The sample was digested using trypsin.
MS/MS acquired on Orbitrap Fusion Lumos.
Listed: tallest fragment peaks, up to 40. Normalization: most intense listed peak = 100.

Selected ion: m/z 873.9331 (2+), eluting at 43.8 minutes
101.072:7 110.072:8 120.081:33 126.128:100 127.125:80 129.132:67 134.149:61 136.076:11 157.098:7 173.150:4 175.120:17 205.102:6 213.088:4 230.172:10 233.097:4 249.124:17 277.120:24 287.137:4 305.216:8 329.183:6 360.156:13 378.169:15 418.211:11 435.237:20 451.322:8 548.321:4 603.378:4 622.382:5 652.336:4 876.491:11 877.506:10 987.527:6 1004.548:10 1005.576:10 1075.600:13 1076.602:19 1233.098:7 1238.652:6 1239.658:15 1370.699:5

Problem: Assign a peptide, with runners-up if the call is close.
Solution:
1. FETMYAQSLQIPYR	almost certain, 99%

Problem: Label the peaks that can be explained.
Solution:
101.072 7 immonium Q
110.072 8 none
120.081 33 immonium F
126.128 100 none
127.125 80 none
129.132 67 none
134.149 61 none
136.076 11 immonium Y
157.098 7 none
173.150 4 none
175.120 17 y1
205.102 6 none
213.088 4 none
230.172 10 none
233.097 4 none
249.124 17 a2
277.120 24 b2
287.137 4 AQS internal
305.216 8 none
329.183 6 QSL internal
360.156 13 b3-H2O
378.169 15 b3
418.211 11 y3-NH3
435.237 20 y3
451.322 8 none
548.321 4 y4
603.378 4 none
622.382 5 none
652.336 4 none
876.491 11 y7
877.506 10 none
987.527 6 y8-NH3
1004.548 10 y8
1005.576 10 none
1075.600 13 y9
1076.602 19 none
1233.098 7 none
1238.652 6 y10
1239.658 15 none
1370.699 5 none

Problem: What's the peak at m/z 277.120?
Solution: The ion at m/z 277.120 is b2, corresponding to the first 2 residues (FE), charge 1+.

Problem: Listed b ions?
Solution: b2 and b3.

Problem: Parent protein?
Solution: ATP-dependent translocase ABCB1 (Abcb1a, P21447), residues 912 to 925.

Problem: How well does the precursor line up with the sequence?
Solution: The theoretical value, m/z 873.9296, yields a relative error of +4.0 ppm.